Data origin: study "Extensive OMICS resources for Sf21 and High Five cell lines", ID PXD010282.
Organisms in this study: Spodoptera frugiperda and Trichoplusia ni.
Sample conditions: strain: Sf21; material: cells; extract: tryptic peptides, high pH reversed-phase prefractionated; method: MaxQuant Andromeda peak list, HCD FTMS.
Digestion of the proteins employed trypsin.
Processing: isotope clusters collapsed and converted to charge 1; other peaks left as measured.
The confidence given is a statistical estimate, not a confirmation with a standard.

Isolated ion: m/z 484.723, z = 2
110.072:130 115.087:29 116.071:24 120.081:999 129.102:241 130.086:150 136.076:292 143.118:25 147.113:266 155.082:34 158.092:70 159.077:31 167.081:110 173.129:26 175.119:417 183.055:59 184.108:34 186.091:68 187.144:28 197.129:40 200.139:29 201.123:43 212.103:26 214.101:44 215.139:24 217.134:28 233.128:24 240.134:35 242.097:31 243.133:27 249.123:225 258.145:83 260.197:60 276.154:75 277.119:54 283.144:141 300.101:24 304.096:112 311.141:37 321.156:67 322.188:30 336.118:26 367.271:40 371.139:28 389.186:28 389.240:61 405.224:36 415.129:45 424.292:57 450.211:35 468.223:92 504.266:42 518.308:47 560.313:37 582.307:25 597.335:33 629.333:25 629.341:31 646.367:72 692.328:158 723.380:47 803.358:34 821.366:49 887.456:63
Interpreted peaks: 147.113 [y1], 276.154 [y2], 389.240 [y3], 504.266 [y4], 692.328 [y6], 821.366 [y7], 277.119 [b2], 129.102 [y1-H2O], 130.086 [y1-NH3], 258.145 [y2-H2O], 803.358 [y7-H2O], 249.123 [a2], 215.139 [internal-LE-CO], 243.133 [internal-LE], 304.096 [internal-GMD], 120.081 [Imm-F]
Rank 1: FEGMDLEK
Probability correct: 0.99
Modified residues: none
Monoisotopic mass: 967.4321 Da
Explained intensity: 48%
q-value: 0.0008
Species: Spodoptera frugiperda